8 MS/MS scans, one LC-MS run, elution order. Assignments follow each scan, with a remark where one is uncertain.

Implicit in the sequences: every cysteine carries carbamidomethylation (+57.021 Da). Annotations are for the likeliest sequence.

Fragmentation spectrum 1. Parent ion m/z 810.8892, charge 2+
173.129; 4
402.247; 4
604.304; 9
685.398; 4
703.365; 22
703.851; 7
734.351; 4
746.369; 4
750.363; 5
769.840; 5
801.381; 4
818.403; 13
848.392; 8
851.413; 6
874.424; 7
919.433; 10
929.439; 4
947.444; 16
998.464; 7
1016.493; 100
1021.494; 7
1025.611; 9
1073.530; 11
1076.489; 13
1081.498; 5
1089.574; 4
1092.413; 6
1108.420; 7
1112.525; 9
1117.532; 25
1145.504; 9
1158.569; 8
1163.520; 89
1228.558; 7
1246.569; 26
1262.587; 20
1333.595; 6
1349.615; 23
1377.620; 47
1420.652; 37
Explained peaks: y3 +NLR = 402.25; y5 +SD = 604.30; y6 +V = 703.37; y7 +D = 818.40; y8 +E = 947.44; y9 +E = 1076.49; y10 +S = 1163.52; y11 +V = 1262.59; y12 +S = 1349.62; y13 +A = 1420.65; y7-NH3 = 801.38; y8-H2O = 929.44; y10-H2O = 1145.50; a2 = 173.13
First choice: TVASVSEEDVSDNLR
Estimated probability: 99%

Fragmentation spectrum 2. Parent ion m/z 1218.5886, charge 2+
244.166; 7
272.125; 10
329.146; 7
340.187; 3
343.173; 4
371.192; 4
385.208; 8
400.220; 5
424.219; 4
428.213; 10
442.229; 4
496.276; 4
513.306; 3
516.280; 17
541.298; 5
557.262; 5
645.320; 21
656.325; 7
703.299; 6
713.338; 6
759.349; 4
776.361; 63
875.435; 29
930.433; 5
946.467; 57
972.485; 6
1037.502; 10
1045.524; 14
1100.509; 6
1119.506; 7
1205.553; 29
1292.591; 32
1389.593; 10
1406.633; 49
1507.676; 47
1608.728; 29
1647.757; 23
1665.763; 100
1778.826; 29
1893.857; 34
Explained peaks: y2 +PK = 244.17; y5 +GSQ = 516.28; y6 +E = 645.32; y7 +M = 776.36; y8 +V = 875.44; y9 +A = 946.47; y10 +V = 1045.52; y11 +C = 1205.55; y12 +S = 1292.59; y13 +N = 1406.63; y14 +T = 1507.68; y15 +T = 1608.73; y16 +G = 1665.76; y17 +L = 1778.83; y18 +D = 1893.86; b3 +GDV = 272.13; b4 +V = 371.19; b5 +G = 428.21; b6 +I = 541.30; b7 +D = 656.33; y4-NH3 = 442.23; y7-NH3 = 759.35; y13-NH3 = 1389.59; y16-H2O = 1647.76; a5 = 400.22; a6 = 513.31; internal VGID = 385.21
First choice: GDVVGIDLGTTNSCVAVMEGSQPK via the M+2 peak
Estimated probability: 99%

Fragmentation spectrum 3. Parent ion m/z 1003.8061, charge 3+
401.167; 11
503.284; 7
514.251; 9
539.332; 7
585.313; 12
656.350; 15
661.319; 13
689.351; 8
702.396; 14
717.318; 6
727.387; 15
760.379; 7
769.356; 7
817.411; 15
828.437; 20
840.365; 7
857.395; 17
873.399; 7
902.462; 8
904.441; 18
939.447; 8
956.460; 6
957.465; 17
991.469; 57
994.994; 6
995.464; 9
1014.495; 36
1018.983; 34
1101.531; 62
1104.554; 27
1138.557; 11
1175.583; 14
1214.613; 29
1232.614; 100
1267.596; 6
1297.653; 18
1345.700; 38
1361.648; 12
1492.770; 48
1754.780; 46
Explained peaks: y6 = 585.31; y7 +A = 656.35; y8 +A = 727.39; y9 +T = 828.44; y10 +E = 957.47; y11 +G = 1014.50; y12 +S = 1101.53; y13 +L = 1214.61; y14 +M[Oxidation] = 1361.65; b9 = 857.40; b10 +V = 956.46; y14-CH4SO = 1297.65; b9-NH3 = 840.37; b10-NH3 = 939.45
First choice: AEVSDVANAVYDGADAVM[Oxidation]LSGETAAGNAPAR via the M+1 peak
Estimated probability: 90%

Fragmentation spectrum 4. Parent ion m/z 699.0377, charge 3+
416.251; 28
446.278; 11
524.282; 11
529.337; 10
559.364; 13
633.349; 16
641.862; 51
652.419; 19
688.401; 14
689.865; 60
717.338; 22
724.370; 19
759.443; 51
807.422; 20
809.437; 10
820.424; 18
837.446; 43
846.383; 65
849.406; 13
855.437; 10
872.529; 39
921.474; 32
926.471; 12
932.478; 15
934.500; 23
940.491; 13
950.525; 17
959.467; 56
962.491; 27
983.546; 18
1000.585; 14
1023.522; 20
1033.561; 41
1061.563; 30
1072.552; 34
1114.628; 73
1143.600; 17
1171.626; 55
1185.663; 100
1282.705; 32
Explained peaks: y4 = 416.25; y5 +L = 529.34; y7 +YD = 807.42; y8 +N = 921.47; b8 = 849.41; b9 +L = 962.49; b10 +V = 1061.56; a9 = 934.50; a10 = 1033.56
First choice: GIDVQQVSLVINYDLPATK with a sodium ion in place of a proton (+21.982 Da); the site is not settled
Estimated probability: 40%
Lower-ranked matches: another sequence or form (60%)

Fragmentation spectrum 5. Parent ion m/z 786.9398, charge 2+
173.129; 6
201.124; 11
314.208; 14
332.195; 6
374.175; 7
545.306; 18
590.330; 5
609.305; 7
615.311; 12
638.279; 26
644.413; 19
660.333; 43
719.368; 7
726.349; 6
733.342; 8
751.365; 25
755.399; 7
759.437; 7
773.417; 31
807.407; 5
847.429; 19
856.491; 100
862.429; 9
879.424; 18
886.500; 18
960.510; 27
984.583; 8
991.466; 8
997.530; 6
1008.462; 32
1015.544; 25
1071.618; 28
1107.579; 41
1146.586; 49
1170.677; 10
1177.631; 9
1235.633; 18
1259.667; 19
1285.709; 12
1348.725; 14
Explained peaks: y3 +ANK = 332.20; y5 +NV = 545.31; y6 +N[Deamidated] = 660.33; y7 +I = 773.42; y8 +L = 886.50; y9 +E = 1015.54; y10 +M = 1146.59; y11 +I = 1259.67; b2 +TV = 201.12; b3 +L = 314.21; y9-H2O = 997.53; a2 = 173.13; internal IME = 374.18
First choice: TVLIMELIN[Deamidated]NVANK
Estimated probability: 95%

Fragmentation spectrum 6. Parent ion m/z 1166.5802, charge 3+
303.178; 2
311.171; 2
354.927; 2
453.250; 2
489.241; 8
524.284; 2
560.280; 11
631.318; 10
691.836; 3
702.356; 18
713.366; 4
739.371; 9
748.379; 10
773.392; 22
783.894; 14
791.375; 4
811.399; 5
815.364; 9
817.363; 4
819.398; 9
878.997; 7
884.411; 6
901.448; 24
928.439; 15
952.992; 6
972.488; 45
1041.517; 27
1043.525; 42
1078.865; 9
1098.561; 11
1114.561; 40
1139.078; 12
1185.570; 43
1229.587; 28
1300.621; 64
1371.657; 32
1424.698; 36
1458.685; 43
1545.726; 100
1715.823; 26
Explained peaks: y3 +AGR = 303.18; y5 +GE = 489.24; y6 +A = 560.28; y7 +A = 631.32; y8 +A = 702.36; y9 +A = 773.39; y10 +Q = 901.45; y11 +A = 972.49; y12 +A = 1043.53; y13 +A = 1114.56; y14 +D = 1229.59; y15 +A = 1300.62; y16 +A = 1371.66; y17 +S = 1458.69; y18 +S = 1545.73; y20 +GI = 1715.82; b7 = 815.36; b8 +L = 928.44; b9 +L = 1041.52; b10 +G = 1098.56; b11 +S = 1185.57; b14 +PAA = 1424.70; b15(2+) +A = 748.38; b16(2+) +A = 783.89; b17(2+) +A = 819.40; y10-NH3 = 884.41; b15-H2O(2+) = 739.37; internal PAAA = 311.17; internal PAAAAA = 453.25
First choice: AEEEREALLGSPAAAAAAAGISSAADAAAQAAAAGEAGR via the M+3 peak
Estimated probability: 99%

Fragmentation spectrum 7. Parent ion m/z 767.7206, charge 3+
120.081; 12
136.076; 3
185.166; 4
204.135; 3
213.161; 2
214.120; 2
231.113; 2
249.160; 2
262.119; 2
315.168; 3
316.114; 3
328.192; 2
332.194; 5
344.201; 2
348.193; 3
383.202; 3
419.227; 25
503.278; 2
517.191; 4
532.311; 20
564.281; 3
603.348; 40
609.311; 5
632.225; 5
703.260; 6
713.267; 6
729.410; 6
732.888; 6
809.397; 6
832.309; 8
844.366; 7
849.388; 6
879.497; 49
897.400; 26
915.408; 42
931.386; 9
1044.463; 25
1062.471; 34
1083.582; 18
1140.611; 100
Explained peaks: y2 +GK = 204.14; y3 +Q = 332.19; y4 +S = 419.23; y5 +L = 532.31; y6 +A = 603.35; y8 +LY = 879.50; y10 +GF = 1083.58; y11 +G = 1140.61; b2 +IV = 213.16; b3 +D = 328.19; b9 = 844.37; b10 +A = 915.41; b11 +F = 1062.47; y3-NH3 = 315.17; b10-H2O = 897.40; b11-H2O = 1044.46; a2 = 185.17; internal VGG = 214.12; internal GGF = 262.12; internal LYA = 348.19; Imm-F = 120.08; Imm-Y = 136.08
First choice: IVDTN[Deamidated]GAGDAFVGGFLYALSQGK
Estimated probability: 90%

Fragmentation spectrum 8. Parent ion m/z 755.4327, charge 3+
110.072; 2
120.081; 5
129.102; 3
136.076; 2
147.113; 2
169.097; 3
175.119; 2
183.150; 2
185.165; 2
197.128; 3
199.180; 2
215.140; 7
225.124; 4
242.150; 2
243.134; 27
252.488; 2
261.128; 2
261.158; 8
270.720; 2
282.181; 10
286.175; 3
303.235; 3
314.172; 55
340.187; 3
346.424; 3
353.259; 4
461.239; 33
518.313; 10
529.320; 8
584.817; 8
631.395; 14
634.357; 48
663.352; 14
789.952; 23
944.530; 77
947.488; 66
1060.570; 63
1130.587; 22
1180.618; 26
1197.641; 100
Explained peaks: y1 +K = 147.11; y2 +N = 261.16; y5 +PYL = 634.36; y8 +NAQ = 947.49; y9 +I = 1060.57; y10 +H = 1197.64; b2 +[Formyl]-TL = 243.13; b3 +A = 314.17; b4 +F = 461.24; y1-H2O = 129.10; y10-NH3 = 1180.62; b2-H2O = 225.12; a2 = 215.14; a3 = 286.18; internal PA = 169.10; internal LPA = 282.18; internal PAIVHI = 631.40; Imm-H = 110.07; Imm-F = 120.08; Imm-Y = 136.08
First choice: [Formyl]-TLAFLLPAIVHINAQPYLNK
Estimated probability: 40%
Lower-ranked matches: another sequence or form (60%)

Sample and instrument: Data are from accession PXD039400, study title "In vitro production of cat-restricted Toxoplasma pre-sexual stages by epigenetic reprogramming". Organisms in this study: Homo sapiens and Toxoplasma gondii RH. Experimental condition: strain: RH AP2XII-1 mAID / AP2XI-2 mAID; material: infected human foreskin fibroblast cells; genotype: AP2XII-1 and AP2XI-2 conditional double knockdown (auxin-inducible degron); treatment: indole-3-acetic acid (AP2 depletion); time: 48 h; medium: DMEM with 10% fetal bovine serum. For digestion, trypsin was used. Note that the instrument was Q Exactive HF.